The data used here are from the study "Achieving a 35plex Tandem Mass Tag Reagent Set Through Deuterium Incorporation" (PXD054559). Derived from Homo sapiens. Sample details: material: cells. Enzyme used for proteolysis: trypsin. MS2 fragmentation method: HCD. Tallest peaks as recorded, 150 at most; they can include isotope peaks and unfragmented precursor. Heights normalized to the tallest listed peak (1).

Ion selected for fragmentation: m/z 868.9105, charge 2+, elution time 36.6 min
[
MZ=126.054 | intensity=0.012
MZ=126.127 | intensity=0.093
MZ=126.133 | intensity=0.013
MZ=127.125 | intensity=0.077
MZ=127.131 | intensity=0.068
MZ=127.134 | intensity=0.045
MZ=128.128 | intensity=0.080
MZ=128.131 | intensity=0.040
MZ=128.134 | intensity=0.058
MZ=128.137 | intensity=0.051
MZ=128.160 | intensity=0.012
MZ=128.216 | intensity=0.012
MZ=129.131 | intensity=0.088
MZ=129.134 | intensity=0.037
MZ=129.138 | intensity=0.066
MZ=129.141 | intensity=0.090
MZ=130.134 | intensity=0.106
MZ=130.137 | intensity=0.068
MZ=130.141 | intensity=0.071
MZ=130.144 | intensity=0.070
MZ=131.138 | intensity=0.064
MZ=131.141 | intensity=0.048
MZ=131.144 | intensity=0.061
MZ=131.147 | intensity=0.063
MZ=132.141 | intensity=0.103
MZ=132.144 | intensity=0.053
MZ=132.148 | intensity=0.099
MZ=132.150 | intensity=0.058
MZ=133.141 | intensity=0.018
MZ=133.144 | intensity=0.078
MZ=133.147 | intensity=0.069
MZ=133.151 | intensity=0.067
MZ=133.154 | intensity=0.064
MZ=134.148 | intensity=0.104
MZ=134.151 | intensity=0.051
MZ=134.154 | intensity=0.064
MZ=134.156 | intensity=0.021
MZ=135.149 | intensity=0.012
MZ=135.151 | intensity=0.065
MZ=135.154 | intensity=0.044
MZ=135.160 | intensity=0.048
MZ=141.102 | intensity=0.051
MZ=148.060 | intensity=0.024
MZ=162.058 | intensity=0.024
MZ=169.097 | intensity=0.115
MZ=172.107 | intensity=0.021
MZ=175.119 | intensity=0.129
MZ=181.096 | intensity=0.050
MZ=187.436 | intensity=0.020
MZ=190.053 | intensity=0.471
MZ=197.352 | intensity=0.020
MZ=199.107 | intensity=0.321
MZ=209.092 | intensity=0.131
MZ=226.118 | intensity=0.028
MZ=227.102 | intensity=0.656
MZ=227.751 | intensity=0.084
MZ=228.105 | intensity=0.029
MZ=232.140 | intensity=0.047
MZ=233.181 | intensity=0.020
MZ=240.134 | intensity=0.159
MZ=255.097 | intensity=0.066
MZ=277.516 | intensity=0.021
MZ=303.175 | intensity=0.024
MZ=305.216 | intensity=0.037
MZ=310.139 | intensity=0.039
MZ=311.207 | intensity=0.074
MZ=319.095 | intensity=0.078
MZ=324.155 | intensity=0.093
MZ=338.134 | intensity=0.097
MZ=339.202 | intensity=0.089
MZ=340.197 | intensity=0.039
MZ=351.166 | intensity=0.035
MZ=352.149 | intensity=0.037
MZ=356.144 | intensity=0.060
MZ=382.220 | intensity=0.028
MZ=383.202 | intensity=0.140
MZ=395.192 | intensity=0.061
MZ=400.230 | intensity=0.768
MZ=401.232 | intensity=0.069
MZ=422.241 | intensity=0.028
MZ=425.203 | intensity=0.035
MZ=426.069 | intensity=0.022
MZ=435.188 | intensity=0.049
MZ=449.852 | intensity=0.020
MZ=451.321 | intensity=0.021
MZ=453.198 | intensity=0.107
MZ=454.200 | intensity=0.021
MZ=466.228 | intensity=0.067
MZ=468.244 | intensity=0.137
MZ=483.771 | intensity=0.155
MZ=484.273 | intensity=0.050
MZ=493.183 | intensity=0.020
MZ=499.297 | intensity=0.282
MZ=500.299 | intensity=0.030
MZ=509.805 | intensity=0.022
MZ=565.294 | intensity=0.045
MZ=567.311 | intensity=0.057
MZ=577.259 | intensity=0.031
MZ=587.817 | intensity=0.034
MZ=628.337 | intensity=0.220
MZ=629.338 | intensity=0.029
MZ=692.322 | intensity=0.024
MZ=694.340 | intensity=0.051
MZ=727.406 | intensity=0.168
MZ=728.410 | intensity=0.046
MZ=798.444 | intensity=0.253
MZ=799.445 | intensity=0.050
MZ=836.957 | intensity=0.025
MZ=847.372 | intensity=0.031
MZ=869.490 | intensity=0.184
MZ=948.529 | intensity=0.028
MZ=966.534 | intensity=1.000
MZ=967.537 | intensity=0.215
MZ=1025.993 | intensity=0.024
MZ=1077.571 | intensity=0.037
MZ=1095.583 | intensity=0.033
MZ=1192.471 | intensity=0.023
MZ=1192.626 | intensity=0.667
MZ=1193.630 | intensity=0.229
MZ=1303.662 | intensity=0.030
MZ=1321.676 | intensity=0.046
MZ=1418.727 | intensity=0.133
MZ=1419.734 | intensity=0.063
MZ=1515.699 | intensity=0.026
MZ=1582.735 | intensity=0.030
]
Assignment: (ac)-M(ox)EPEPEPAAVEVPAGR
P(correct): 0.99
Not ruled out: none
Mass error: -1.3 ppm
Share of listed intensity explained: 90%
Backbone bonds with an ion: 14 of 15
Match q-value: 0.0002
Precursor neutral mass: 1735.806 Da
Residues whose order the peaks leave open: P7-A8
Peak identities: y10 at 966.534, y4 at 400.230, y12 at 1192.626, internal EP at 227.102, b1 at 190.053, internal EP-CO at 199.107, y5 at 499.297, y8 at 798.444, y12 isotope at 1193.630, y6 at 628.337, y10 isotope at 967.537, y7 at 727.406, internal PAA at 240.134, y10^2 at 483.771, y4-NH3 at 383.202, internal PAAVE at 468.244, y14 at 1418.727, internal EP-H2O at 209.092, y1 at 175.119, internal PA at 169.097, internal EPEP at 453.198, reporter at 130.134, reporter at 134.148, reporter at 132.141, reporter at 132.148, internal EPE-H2O at 338.134, reporter at 126.127, internal PEP at 324.155, reporter at 129.141, internal PAAV at 339.202, reporter at 129.131, reporter at 128.128, reporter at 133.144, b2 at 319.095, reporter at 127.125, reporter at 130.141, reporter at 130.144, y4 isotope at 401.232, reporter at 133.147, reporter at 130.137, reporter at 127.131, internal PEPAA at 466.228, reporter at 133.151, reporter at 129.138, b2-CH4SO at 255.097, reporter at 135.151, reporter at 134.154, reporter at 133.154, reporter at 131.138, reporter at 131.147, y14 isotope at 1419.734, reporter at 131.144, internal PEPA at 395.192, internal EPE at 356.144, reporter at 132.150, reporter at 128.134, internal PAAVEV at 567.311, reporter at 132.144, reporter at 128.137, internal PA-CO at 141.102, reporter at 134.151, y10^2 isotope at 484.273, y8 isotope at 799.445, reporter at 135.160, reporter at 131.141, y2 at 232.140, y7 isotope at 728.410, y13 at 1321.676, reporter at 127.134, internal PEPAAV at 565.294, reporter at 135.154, reporter at 128.131, b3-CH4SO at 352.149, reporter at 129.134, y11-H2O at 1077.571, y12-H2O^2 at 587.817, y11 at 1095.583, y13-H2O at 1303.662, y5 isotope at 500.299, internal EP isotope at 228.105, y6 isotope at 629.338, internal PAG at 226.118, y4-H2O at 382.220, y10-H2O at 948.529, a1 at 162.058, y3 at 303.175, reporter at 134.156, internal EPEP isotope at 454.200, reporter at 133.141, reporter at 126.133, reporter at 135.149